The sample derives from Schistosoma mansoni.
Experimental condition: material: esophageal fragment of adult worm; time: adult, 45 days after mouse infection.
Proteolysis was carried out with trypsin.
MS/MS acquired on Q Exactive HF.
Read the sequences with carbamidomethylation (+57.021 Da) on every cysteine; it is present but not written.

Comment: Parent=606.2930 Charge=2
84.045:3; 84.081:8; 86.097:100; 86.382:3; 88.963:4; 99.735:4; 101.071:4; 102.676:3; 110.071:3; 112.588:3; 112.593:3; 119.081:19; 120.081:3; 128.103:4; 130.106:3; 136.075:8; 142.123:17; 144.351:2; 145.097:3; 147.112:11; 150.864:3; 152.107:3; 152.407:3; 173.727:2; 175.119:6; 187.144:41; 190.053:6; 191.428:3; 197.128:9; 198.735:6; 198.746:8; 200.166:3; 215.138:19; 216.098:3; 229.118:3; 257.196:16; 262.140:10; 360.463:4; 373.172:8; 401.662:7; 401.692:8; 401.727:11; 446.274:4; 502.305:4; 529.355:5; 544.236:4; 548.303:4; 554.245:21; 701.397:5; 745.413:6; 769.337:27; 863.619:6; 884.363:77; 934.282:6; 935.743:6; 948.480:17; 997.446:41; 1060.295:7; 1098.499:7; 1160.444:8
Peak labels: 147.112: y1 +K, 262.140: y2 +D, 554.245: y4 +YE, 769.337: y6 +SQ, 884.363: y7 +D, 997.446: y8 +I, 1098.499: y9 +T, 215.138: b2 +LT, 373.172: y3-H2O, 197.128: b2-H2O, 187.144: a2, 216.098: int SQ, 229.118: int ID, 84.045: imm. E-H2O, 84.081: imm. K-NH3, 86.097: imm. L/I, 101.071: imm. Q, 136.075: imm. Y
Putative IDs:
1. LTIDSQYEDK (prob. 0.99)
Modified residues: none
Calculated monoisotopic mass: 1210.5717 Da
Share of listed intensity explained: 62%
From protein: Pyruvate kinase (A0A5K4EZZ9)
Organism: Schistosoma mansoni